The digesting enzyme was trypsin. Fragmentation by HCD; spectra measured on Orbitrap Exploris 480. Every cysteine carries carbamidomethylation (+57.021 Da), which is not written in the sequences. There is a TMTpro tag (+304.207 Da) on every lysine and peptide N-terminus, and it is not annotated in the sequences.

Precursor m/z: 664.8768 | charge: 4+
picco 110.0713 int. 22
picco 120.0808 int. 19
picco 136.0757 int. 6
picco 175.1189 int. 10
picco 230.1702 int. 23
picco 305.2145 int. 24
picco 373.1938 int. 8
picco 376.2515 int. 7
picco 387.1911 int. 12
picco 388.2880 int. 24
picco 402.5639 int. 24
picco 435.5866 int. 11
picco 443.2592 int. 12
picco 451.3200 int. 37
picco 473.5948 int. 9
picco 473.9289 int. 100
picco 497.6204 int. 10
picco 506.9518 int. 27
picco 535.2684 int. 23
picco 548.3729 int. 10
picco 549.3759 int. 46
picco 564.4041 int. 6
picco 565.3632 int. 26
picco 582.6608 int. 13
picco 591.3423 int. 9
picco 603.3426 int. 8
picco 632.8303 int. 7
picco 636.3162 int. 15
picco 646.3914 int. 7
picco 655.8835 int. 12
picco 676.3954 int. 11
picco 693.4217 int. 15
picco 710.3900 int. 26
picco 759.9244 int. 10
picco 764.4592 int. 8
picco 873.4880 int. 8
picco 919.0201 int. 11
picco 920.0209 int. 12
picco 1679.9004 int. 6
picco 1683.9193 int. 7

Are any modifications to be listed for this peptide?
No modifications to list.

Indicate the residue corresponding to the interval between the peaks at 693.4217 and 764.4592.
The spacing comes out at 71.0375. That corresponds to alanine (A), residue mass 71.0371.

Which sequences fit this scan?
{"DDTHKVDVINFAQNK": "99%"}

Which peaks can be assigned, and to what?
473.9289 → b7^3
451.3200 → y1
506.9518 → b8^3
710.3900 → b7^2
565.3632 → y2
305.2145 → cleaved tag
402.5639 → b5^3
535.2684 → b2
110.0713 → H immonium
120.0808 → F immonium
693.4217 → y3
636.3162 → b3
582.6608 → b10^3
387.1911 → b4^2
676.3954 → y3-17
435.5866 → b6^3
759.9244 → b8^2
603.3426 → b5^2
764.4592 → y4
873.4880 → b10^2

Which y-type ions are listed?
y1, y2, y3 and y4.

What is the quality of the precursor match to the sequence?
Computed m/z 664.8773, giving -0.8 ppm error.

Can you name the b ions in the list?
b2, b3, b4, b5, b6, b7, b8 and b10.